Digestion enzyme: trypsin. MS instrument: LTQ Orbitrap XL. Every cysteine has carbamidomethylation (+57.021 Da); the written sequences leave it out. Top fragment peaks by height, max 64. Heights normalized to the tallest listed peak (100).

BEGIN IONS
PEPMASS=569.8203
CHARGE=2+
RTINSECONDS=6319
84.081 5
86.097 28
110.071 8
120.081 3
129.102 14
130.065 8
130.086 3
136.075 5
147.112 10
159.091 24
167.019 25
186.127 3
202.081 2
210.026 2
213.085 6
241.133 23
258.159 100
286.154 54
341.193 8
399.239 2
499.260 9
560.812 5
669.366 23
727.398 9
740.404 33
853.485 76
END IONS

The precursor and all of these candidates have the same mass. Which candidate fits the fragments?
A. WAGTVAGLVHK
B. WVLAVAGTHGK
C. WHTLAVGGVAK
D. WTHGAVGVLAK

B
Counting the matched b and y ions gives 1 for A, 8 for B, 1 for C and 1 for D.

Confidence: 0.99
Marked peaks: 84.081 = K-NH3 immonium, 86.097 = L/I immonium, 110.071 = H immonium, 129.102 = y1-H2O, 130.086 = y1-NH3, 147.112 = y1, 159.091 = W immonium, 258.159 = a2, 286.154 = b2, 341.193 = y3, 399.239 = b3, 499.260 = y5, 560.812 = parent-H2O^2, 669.366 = y7, 740.404 = y8, 853.485 = y9